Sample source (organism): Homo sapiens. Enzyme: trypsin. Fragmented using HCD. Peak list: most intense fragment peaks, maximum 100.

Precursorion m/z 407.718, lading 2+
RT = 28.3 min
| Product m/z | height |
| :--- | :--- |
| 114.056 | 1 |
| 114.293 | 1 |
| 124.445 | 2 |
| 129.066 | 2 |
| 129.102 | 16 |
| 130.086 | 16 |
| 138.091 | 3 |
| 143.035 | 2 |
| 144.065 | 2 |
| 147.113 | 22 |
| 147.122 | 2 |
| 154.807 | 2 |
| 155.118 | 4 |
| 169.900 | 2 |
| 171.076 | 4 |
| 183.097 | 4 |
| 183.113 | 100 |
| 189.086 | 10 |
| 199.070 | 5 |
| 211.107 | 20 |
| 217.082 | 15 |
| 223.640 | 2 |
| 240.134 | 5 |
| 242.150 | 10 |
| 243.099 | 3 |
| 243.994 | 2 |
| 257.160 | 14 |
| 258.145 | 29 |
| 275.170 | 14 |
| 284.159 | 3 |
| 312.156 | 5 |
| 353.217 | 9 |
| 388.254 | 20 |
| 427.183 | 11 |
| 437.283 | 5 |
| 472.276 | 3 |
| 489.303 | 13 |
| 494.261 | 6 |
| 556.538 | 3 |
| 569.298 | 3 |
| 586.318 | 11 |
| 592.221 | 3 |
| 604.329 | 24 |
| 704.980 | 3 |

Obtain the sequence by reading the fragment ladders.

Precursor m/z = 407.718, charge = 2+, neutral mass = 813.421 Da.

y series | from C-terminus | start H2O + H+ (19.018):
y1 147.113: +128.095 = K
y2 275.170: +128.057 = Q
y3 388.254: +113.084 = L/I
y4 489.303: +101.049 = T
y5 604.329: +115.026 = D
Interval from the last y ion to the full peptide (MH+): 210.10 = an unread stretch

In the b series, reading runs from the N-terminus and begins at a proton (1.007):
b? 211.107: +210.100 = an unread stretch
b? 427.183: +216.076 = a gap that may be D + T, or E + S (this step gives no order)
Mass difference, last b ion to MH+ minus H2O: 369.24 = an unread stretch

These steps get as far as (210.100 Da)DTLQK, leaving the gaps open. Read L as L or I.

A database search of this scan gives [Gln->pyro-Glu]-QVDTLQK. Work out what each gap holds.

- [Gln->pyro-Glu]-QV: calculated 210.100, observed 210.100
Calculated mass 813.423 Da; observed 813.421 Da.

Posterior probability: 0.99
Peak labels: y1-H2O 129.102 | y1-NH3 130.086 | y1 147.113 | a2 183.113 | internal DT-CO 189.086 | internal DT-H2O 199.070 | b2 211.107 | internal DT 217.082 | internal LQ 242.150 | y2-H2O 257.160 | y2-NH3 258.145 | y2 275.170 | y3 388.254 | b4 427.183 | y4-NH3 472.276 | y4 489.303 | y5-H2O 586.318 | y5 604.329